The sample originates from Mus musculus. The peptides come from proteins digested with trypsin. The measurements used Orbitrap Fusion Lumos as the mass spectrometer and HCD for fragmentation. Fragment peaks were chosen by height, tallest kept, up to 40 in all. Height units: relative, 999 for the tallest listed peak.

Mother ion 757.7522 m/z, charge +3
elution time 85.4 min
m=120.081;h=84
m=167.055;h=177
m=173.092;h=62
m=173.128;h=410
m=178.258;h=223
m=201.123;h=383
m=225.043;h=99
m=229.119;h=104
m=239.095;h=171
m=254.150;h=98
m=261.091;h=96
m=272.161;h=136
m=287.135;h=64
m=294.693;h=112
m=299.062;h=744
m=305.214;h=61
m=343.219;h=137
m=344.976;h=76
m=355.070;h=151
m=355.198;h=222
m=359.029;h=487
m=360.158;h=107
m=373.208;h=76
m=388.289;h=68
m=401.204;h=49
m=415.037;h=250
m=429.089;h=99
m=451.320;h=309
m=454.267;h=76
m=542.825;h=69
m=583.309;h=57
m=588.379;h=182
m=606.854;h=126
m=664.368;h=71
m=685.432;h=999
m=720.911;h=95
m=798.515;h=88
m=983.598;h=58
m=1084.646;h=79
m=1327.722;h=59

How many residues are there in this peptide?
Peptide length = 19 residues.

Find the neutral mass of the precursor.
Computed: 2270.235 Da. Method: (m/z − 1.00728) × 3.

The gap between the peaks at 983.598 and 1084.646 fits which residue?
Subtraction gives 101.048, which matches the residue mass of threonine (T) (101.048).

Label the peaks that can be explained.
685.432 -> y3, 173.128 -> a2, 201.123 -> b2, 451.320 -> y1, 355.198 -> b4-H2O, 588.379 -> y2, 343.219 -> y3++, 272.161 -> b3, 606.854 -> y9++, 294.693 -> y2++, 360.158 -> int VEM, 229.119 -> int VE, 254.150 -> b3-H2O, 261.091 -> int EM, 720.911 -> y11++, 798.515 -> y4, 1084.646 -> y7, 373.208 -> b4, 454.267 -> b5-H2O, 664.368 -> y10++, 542.825 -> y7++, 287.135 -> int TGQ, 173.092 -> int AT, 305.214 -> tag ion, 1327.722 -> y10, 983.598 -> y6, 583.309 -> b6-H2O, 401.204 -> int ATVE

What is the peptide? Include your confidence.
SIATVEMVIDGATGQLPHK[TMTpro]
Reliability: confident, 99%

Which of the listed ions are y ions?
y1, y2, y3, y4, y6, y7, y9, y10 and y11.